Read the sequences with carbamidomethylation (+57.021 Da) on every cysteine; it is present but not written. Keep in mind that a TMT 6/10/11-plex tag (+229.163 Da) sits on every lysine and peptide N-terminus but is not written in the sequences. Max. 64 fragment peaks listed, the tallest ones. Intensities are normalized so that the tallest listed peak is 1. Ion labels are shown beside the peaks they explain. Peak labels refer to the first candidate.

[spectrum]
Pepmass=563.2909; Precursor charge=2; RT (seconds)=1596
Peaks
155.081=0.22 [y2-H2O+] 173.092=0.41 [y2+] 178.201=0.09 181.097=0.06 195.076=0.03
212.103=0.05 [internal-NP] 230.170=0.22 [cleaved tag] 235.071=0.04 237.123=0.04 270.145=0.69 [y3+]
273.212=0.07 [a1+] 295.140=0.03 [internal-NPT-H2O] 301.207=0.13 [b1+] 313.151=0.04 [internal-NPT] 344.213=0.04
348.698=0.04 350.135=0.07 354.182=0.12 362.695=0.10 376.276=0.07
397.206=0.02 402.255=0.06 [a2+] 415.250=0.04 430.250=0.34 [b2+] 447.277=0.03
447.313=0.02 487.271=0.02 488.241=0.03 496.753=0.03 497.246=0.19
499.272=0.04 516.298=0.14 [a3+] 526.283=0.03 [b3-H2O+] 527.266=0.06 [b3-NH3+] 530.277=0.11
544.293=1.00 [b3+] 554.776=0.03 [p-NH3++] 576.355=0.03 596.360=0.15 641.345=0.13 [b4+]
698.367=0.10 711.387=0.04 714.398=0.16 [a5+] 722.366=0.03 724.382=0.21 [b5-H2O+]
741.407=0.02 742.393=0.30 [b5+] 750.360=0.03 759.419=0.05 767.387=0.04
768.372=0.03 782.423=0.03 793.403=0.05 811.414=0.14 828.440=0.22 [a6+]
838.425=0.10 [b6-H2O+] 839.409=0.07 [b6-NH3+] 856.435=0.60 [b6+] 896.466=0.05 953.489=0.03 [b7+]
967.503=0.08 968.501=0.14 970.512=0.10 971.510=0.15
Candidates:
1. AENPTNPGP [0.99]
Modified residues: only the fixed ones | Monoisotopic mass: 1124.5665 Da | Error: +0.7 ppm | Intensity explained: 68% | Bond coverage: 7 of 8 | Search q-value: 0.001 | Precursor neutral mass: 1124.567 Da | Order not shown by the fragments: G8-P9

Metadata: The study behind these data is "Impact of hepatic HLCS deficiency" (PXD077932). Sample: Mus musculus. Recorded for this sample: run type: fraction series; material: liver; genotype: Hlcs floxed; time: 24 h fasted; tmt mix: eGFP-injected control and iCre-injected Hlcs liver knockout; fraction: 15. Proteolysis was carried out with trypsin. Acquisition details: instrument Orbitrap Fusion Lumos, fragmentation HCD.